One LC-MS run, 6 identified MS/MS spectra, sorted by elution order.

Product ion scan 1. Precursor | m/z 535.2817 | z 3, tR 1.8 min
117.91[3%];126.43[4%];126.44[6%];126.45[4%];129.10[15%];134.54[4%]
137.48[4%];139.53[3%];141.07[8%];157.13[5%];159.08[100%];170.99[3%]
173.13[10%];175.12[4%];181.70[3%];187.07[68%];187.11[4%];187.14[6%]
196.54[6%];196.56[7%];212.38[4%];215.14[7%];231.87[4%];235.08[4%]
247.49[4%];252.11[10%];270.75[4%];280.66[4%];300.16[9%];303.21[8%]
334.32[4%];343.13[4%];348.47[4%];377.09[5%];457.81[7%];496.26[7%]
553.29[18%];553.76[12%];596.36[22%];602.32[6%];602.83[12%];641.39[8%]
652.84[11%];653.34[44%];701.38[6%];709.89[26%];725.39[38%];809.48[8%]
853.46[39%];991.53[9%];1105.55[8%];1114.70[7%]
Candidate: DALTVNHQEGHVRK (fairly confident)
Mass error: +0.4 ppm
Taxon: Sordaria macrospora
Precursor neutral mass: 1602.823 Da
Matched peaks: y1-H2O = 129.10, a2 = 159.08, b2 = 187.07, internal-LT-CO = 187.14, internal-LT = 215.14, internal-NH = 252.11, b3 = 300.16, y2 = 303.21, y5 = 596.36, y10++ = 602.32, y11++ = 652.84, y7 = 853.46

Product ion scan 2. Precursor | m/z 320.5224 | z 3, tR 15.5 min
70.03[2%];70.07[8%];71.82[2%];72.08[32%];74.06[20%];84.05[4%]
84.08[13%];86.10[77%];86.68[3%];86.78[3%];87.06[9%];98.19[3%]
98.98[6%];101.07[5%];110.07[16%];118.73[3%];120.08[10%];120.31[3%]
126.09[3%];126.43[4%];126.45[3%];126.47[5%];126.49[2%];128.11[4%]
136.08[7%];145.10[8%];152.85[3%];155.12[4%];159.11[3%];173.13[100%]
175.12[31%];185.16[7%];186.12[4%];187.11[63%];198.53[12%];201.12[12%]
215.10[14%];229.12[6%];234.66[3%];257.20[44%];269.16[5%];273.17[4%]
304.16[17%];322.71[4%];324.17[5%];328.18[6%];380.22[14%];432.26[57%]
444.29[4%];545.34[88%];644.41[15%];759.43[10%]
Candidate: SLDVEIKR (fairly confident)
Mass error: +0.7 ppm
Taxon: Sordaria macrospora
Precursor neutral mass: 958.545 Da
Matched peaks: imm. V = 72.08, imm. E-H2O = 84.05, imm. K-NH3 = 84.08, imm. L/I = 86.10, a2 = 173.13, y1 = 175.12, internal-DV-CO = 187.11, b2 = 201.12, internal-DV = 215.10, internal-LD = 229.12, y4++ = 273.17, y5++ = 322.71, internal-LDV = 328.18, y6++ = 380.22, y4 = 545.34, y5 = 644.41, y6 = 759.43

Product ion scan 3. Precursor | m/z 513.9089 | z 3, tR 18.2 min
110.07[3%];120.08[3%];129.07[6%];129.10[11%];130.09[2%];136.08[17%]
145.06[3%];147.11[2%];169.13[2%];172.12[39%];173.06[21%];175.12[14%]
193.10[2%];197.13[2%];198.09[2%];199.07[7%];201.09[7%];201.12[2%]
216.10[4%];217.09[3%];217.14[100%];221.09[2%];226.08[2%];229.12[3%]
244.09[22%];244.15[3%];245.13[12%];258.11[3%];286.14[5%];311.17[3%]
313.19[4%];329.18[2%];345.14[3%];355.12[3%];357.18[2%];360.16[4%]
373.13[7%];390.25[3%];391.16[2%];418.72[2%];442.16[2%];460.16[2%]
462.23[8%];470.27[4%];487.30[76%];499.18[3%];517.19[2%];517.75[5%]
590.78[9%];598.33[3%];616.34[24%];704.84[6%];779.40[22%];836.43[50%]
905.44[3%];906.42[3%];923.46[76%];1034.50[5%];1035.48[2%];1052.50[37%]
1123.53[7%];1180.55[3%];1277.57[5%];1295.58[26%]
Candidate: MLDGAESGYEPSKR (confident)
Mass error: +0.9 ppm
Taxon: Sordaria macrospora
Precursor neutral mass: 1538.705 Da
Matched peaks: internal-GA = 129.07, imm. Y = 136.08, internal-SG = 145.06, internal-DG = 173.06, y1 = 175.12, internal-GY-CO = 193.10, internal-AE = 201.09, internal-LD-CO = 201.12, a2 = 217.14, internal-GY = 221.09, internal-LD = 229.12, internal-DGA = 244.09, y4++ = 244.15, b2 = 245.13, internal-GAE = 258.11, internal-LDG = 286.14, internal-PSK = 313.19, internal-GAES = 345.14, internal-LDGA = 357.18, b3 = 360.16, internal-DGAE = 373.13, y3 = 390.25, y7++ = 418.72, y8++ = 462.23, y4-NH3 = 470.27, y4 = 487.30, y9-H2O++ = 517.75, y11++ = 590.78, y5-H2O = 598.33, y5 = 616.34, y13++ = 704.84, y6 = 779.40, y7 = 836.43, y8-H2O = 905.44, y8 = 923.46, y9-H2O = 1034.50, y9-NH3 = 1035.48, y9 = 1052.50, y10 = 1123.53, y11 = 1180.55, y12-H2O = 1277.57, y12 = 1295.58

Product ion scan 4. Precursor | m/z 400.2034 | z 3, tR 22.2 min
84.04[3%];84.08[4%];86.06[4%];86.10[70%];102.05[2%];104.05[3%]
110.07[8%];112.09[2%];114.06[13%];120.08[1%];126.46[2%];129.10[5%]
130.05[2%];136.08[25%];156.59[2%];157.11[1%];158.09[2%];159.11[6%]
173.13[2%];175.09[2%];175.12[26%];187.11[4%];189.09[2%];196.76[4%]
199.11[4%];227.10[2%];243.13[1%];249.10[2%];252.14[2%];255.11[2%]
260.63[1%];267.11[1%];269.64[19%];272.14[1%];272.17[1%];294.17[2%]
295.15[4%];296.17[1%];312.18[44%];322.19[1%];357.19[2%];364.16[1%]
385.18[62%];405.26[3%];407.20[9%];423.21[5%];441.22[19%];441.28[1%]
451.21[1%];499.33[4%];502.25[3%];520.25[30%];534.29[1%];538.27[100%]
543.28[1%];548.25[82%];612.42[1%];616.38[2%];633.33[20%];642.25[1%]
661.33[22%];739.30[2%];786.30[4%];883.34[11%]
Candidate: [Acetyl]-ADRYIPEHR (confident)
Mass error: -0.6 ppm
Taxon: Sordaria macrospora
Precursor neutral mass: 1197.588 Da
Matched peaks: imm. E-H2O = 84.04, a1 = 86.06, imm. L/I = 86.10, imm. E = 102.05, imm. H = 110.07, imm. R-NH3 = 112.09, b1 = 114.06, imm. Y = 136.08, y2++ = 156.59, y1-H2O = 157.11, y1-NH3 = 158.09, y1 = 175.12, internal-PE-CO = 199.11, internal-PE = 227.10, internal-EH-H2O = 249.10, y4-H2O++ = 260.63, internal-EH = 267.11, y4++ = 269.64, internal-DR = 272.14, y2-H2O = 294.17, y2-NH3 = 295.15, y2 = 312.18, a3 = 357.19, internal-PEH = 364.16, b3 = 385.18, y3-H2O = 423.21, y3 = 441.22, a4 = 520.25, y4 = 538.27, y8++ = 543.28, b4 = 548.25, a5 = 633.33, b5 = 661.33

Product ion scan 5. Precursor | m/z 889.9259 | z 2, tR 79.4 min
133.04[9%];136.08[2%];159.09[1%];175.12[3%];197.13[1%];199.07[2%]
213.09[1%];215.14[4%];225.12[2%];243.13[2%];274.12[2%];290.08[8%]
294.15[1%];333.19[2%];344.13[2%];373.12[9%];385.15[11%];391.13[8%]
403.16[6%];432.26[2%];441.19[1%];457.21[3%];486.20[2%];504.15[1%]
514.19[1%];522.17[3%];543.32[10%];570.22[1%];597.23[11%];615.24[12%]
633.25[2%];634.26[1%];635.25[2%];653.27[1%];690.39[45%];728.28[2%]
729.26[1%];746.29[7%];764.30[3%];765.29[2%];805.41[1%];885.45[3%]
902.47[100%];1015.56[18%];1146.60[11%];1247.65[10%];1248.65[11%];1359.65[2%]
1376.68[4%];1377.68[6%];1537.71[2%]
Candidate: ELC[Carbamidomethyl]ETMIPDFPLGTR (confident)
Mass error: -0.4 ppm
Taxon: Sordaria macrospora
Precursor neutral mass: 1777.837 Da
Matched peaks: imm. C(cam) = 133.04, y1 = 175.12, internal-PD = 213.09, a2 = 215.14, b2-H2O = 225.12, b2 = 243.13, internal-LC[Carbamidomethyl] = 274.12, internal-C[Carbamidomethyl]E = 290.08, y3 = 333.19, internal-C[Carbamidomethyl]ET-H2O = 373.12, b3-H2O = 385.15, internal-C[Carbamidomethyl]ET = 391.13, b3 = 403.16, internal-MIPD = 457.21, b4-H2O = 514.19, internal-C[Carbamidomethyl]ETM = 522.17, y5 = 543.32, b5-H2O = 615.24, b5 = 633.25, y6 = 690.39, b6-H2O = 746.29, b6 = 764.30, y8-NH3 = 885.45, y8 = 902.47, y9 = 1015.56, y10 = 1146.60, y11 = 1247.65, y11 iso1 = 1248.65, y12-NH3 = 1359.65, y12 = 1376.68, y12 iso1 = 1377.68

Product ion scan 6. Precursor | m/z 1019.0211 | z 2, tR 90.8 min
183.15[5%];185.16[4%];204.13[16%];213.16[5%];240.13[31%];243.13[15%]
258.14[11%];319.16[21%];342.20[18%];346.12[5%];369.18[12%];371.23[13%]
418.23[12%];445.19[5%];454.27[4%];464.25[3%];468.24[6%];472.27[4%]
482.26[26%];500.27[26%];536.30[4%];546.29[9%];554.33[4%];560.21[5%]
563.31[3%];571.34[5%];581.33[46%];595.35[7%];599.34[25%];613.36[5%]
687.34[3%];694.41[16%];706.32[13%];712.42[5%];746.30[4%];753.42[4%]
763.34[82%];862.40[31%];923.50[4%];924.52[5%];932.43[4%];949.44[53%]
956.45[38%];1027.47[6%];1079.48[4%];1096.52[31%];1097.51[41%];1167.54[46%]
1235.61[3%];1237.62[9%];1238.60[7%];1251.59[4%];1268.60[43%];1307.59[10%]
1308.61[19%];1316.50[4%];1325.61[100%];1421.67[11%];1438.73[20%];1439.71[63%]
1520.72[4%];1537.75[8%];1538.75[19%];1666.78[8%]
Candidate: GTVLEVLGTAFSVGC[Carbamidomethyl]QVDGK (confident)
Mass error: +1.4 ppm
Taxon: Sordaria macrospora
Precursor neutral mass: 2036.028 Da
Matched peaks: internal-VL-CO = 185.16, y2 = 204.13, internal-VL = 213.16, b3-H2O = 240.13, internal-LE = 243.13, b3 = 258.14, y3 = 319.16, internal-VLE = 342.20, internal-GC[Carbamidomethyl]Q = 346.12, b4 = 371.23, y4 = 418.23, internal-VGC[Carbamidomethyl]Q = 445.19, b5-H2O = 482.26, b5 = 500.27, y5 = 546.29, b6-H2O = 581.33, b6 = 599.34, b7-H2O = 694.41, y6 = 706.32, b7 = 712.42, y7-NH3 = 746.30, y7 = 763.34, y8 = 862.40, y9 = 949.44, y10-NH3 = 1079.48, y10 = 1096.52, y11 = 1167.54, y12 = 1268.60, y13-H2O = 1307.59, y13 = 1325.61, y14-NH3 = 1421.67, y15-NH3 = 1520.72, y15 = 1537.75

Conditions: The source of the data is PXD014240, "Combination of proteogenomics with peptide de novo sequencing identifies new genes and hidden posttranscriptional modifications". Sample: Sordaria macrospora. The sample: strain: R19027 (wild type); genotype: wild type; genome: PRJNA391581; material: mycelium; time: 7 days; medium: BMM liquid medium; method: trypsin digestion, pH 8. Digestion protease: trypsin.